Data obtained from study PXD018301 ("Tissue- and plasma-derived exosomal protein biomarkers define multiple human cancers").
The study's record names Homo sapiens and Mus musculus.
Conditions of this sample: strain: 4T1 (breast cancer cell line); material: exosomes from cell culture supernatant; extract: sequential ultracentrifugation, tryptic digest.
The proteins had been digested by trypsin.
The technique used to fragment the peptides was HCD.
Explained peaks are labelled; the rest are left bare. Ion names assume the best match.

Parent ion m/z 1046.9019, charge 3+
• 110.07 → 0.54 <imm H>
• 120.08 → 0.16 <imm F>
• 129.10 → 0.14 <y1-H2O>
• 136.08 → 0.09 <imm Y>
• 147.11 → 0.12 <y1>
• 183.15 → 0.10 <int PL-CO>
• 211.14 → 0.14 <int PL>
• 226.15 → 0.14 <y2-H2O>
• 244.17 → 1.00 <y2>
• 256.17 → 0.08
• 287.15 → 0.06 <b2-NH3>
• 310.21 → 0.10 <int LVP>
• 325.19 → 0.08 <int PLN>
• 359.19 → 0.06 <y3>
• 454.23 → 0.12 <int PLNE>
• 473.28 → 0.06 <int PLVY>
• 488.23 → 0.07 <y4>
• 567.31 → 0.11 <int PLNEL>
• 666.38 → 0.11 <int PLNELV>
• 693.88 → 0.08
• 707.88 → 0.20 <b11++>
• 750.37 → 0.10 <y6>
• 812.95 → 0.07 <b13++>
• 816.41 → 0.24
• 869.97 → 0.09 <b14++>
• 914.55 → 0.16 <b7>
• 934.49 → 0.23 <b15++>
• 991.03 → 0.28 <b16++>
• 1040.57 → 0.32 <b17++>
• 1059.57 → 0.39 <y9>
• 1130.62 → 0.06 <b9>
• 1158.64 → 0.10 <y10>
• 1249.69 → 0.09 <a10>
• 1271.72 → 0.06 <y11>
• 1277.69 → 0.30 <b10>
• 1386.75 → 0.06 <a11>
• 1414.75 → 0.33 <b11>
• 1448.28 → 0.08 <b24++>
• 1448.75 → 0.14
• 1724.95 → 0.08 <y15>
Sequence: FRIVLLD(cam)ESFHPLNELVPLVYVEDPK - 40%; else (cam)-FRIVLLDESFHPLNELVPLVYVEDPK - 5%
Precursor neutral mass: 3137.684 Da